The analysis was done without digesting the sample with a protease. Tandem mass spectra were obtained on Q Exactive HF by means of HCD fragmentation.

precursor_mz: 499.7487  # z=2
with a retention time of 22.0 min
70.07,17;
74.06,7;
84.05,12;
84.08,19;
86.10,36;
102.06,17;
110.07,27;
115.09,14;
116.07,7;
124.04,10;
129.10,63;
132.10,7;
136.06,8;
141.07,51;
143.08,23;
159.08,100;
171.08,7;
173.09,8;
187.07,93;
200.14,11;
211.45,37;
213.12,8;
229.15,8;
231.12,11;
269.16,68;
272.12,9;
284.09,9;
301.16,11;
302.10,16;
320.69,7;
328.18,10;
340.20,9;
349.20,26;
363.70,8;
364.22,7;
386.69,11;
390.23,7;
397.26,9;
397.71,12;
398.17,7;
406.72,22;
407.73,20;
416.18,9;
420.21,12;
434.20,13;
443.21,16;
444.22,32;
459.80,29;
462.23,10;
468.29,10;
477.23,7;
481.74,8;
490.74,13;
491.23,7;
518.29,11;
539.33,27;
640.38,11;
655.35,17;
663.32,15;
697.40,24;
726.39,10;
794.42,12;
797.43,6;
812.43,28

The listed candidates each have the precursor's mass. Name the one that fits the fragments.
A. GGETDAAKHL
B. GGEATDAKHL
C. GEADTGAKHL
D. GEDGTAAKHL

Selected: D, GEDGTAAKHL. Count of matched b and y ions: 6 for A, 6 for B, 8 for C and 14 for D.

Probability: 0.99
Fragment ions:
74.06 Imm-T
84.05 Imm-E-H2O
84.08 Imm-K-NH3
86.10 Imm-L/I
102.06 Imm-E
110.07 Imm-H
115.09 internal AA-CO
132.10 y1
143.08 internal AA
159.08 a2
173.09 internal TA
187.07 b2
200.14 internal AK
269.16 y2
284.09 b3-H2O
302.10 b3
320.69 y6^2
340.20 y7-H2O^2
349.20 y7^2
397.26 y3
397.71 y8-H2O^2
406.72 y8^2
434.20 b9^2
462.23 y9-H2O^2
468.29 y4
490.74 p-H2O^2
539.33 y5
640.38 y6
697.40 y7
794.42 y8-H2O
812.43 y8